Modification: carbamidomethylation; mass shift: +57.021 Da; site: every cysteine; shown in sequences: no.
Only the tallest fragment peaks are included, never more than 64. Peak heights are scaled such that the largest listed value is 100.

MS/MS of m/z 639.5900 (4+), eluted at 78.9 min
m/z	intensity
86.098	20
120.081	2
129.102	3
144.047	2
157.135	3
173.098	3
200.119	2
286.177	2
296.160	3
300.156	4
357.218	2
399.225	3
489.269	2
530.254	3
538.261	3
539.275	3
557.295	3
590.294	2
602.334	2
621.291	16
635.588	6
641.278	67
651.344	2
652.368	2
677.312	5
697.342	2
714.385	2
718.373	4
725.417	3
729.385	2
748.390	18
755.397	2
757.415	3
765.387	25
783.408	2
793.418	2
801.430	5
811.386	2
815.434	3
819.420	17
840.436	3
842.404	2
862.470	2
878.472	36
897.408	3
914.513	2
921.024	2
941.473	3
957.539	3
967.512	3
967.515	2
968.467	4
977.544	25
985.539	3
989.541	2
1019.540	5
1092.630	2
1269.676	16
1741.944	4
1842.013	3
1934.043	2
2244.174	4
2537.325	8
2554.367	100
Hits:
1. QAIGSEEVIDVRPADLLKPEM(+15.99)TK - 0.45
2. QAIGSEEVIDVRPADLIKPEM(+15.99)TK - 0.45
Neutral mass: 2554.331 Da
Fragment annotation for the first candidate: y5 = 621.291, y7 = 862.470, y13++ = 757.415, y15 = 1741.944, y16++ = 921.024, y17++ = 985.539, y19+++ = 729.385, y20+++ = 748.390, y1-H2O = 129.102, y5-CH4SO = 557.295, y8-H2O = 957.539, b3-NH3 = 296.160, b21-CH4SO = 2244.174, imm L/I = 86.098

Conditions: Sample organism: Pseudomonas fluorescens. Protein cleavage by trypsin. Data acquired on TripleTOF 6600.